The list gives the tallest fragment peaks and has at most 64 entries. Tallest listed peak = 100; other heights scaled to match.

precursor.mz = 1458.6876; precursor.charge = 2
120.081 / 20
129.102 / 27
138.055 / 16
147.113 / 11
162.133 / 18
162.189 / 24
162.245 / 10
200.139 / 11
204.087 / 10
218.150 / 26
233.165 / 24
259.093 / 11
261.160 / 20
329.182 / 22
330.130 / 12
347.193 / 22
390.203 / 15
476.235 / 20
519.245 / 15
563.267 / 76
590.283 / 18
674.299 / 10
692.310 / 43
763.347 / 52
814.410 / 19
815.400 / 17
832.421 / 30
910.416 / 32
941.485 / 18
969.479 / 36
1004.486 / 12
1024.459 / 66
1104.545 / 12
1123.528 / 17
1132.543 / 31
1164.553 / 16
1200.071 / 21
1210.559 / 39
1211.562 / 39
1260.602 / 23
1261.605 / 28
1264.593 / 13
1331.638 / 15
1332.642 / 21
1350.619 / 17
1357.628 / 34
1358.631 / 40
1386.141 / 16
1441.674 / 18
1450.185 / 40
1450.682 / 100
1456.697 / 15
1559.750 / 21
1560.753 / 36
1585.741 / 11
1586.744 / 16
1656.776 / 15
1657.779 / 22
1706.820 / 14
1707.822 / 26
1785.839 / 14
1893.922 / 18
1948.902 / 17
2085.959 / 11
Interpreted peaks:
mz,ion
147.11,y1 +K
218.15,y2 +A
347.19,y3 +E
476.24,y4 +E
563.27,y5 +S
692.31,y6 +E
763.35,y7 +A
910.42,y8 +F
1024.46,y9 +N
1123.53,y10 +V
1210.56,y11 +S
1357.63,y12 +F
1456.70,y13 +V
1585.74,y14 +E
1656.78,y15 +A
261.16,b2 +FL
390.20,b3 +E
519.25,b4 +E
590.28,b5 +A
832.42,b7 +KN
969.48,b8 +H
1132.54,b9 +Y
1260.60,b10 +Q
1331.64,b11 +A
1559.75,b13 +EV
1706.82,b14 +F
129.10,y1-H2O
200.14,y2-H2O
329.18,y3-H2O
674.30,y6-H2O
814.41,b7-H2O
815.40,b7-NH3
233.17,a2
941.49,a8
1104.55,a9
1450.19,p-NH3²⁺
259.09,int(EE)
330.13,int(EEA)
120.08,imm. F
1211.56,y11 M+1
1261.61,b10 M+1
1332.64,b11 M+1
1358.63,y12 M+1
1450.68,p-NH3²⁺ M+1
1560.75,b13 M+1
1586.74,y14 M+1
1657.78,y15 M+1
1707.82,b14 M+1
Possible identities:
1. FLEEAKNHYQAEVFSVNFAESEEAK	near certain, 99%
PTMs: none; Calculated mass: 2915.3614 Da; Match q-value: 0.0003; Precursor neutral mass: 2915.361 Da; Residues whose order the peaks leave open: F1-L2, K6-N7

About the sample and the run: The sample comes from Mus musculus. Proteolysis: trypsin. MS2 fragmentation method: HCD.